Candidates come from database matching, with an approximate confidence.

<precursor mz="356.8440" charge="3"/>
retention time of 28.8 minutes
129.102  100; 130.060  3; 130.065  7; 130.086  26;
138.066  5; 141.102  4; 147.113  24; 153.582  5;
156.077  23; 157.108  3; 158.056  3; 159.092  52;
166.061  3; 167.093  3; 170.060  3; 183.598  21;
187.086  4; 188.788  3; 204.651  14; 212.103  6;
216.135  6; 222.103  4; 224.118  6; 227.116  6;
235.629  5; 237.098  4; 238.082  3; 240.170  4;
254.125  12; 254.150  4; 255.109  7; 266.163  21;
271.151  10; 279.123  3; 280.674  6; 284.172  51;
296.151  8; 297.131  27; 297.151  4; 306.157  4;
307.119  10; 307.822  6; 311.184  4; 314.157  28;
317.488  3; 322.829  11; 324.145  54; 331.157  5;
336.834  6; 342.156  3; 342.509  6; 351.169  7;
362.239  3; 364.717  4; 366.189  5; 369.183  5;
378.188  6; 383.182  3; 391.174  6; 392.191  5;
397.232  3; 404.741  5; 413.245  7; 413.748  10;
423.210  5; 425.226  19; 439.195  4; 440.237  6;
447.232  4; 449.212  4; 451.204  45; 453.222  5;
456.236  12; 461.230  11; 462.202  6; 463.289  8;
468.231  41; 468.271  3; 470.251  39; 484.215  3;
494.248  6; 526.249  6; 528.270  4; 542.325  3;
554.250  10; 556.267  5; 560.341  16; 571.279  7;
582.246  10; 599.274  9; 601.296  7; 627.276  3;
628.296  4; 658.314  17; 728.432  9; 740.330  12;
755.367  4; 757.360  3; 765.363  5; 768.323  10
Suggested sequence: (carb)-NRPGMWHK, probability 0.90
Calculated mass: 1067.5083 Da
Precursor mass error: +1.7 ppm
Bonds covered: 7 of 7
Organism: Trichoplusia ni
Stretches of unproven order: none
Labelled peaks: 129.102: y(1)-H2O; 324.145: WH internal; 159.092: immonium W; 284.172: y(2); 451.204: b(4)-NH3; 468.231: b(4); 470.251: y(3); 314.157: b(2); 297.131: b(2)-NH3; 130.086: y(1)-NH3; 147.113: y(1); 266.163: y(2)-H2O; 658.314: y(5); 456.236: y(7)(2+); 582.246: b(5)-NH3; 768.323: b(6)-NH3; 599.274: b(5); 296.151: WH-CO internal; 351.169: precursor-NH3(3+); 571.279: a(5); 601.296: y(4); 378.188: y(6)(2+); 227.116: y(3)-NH3(2+); 440.237: a(4); 235.629: y(3)(2+); 453.222: y(3)-NH3; 311.184: RPG internal; 755.367: y(6); 130.060: a(1); 158.056: b(1)

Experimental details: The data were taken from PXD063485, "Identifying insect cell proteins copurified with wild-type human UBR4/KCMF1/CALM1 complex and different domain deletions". Derived from Trichoplusia ni. The sample: strain: High Five cells; material: purified recombinant human UBR4/KCMF1/CALM1 complex with copurified insect proteins; extract: HisTrap affinity and size-exclusion purification. The sample was digested using trypsin. Acquisition details: instrument Orbitrap Exploris 480, fragmentation HCD.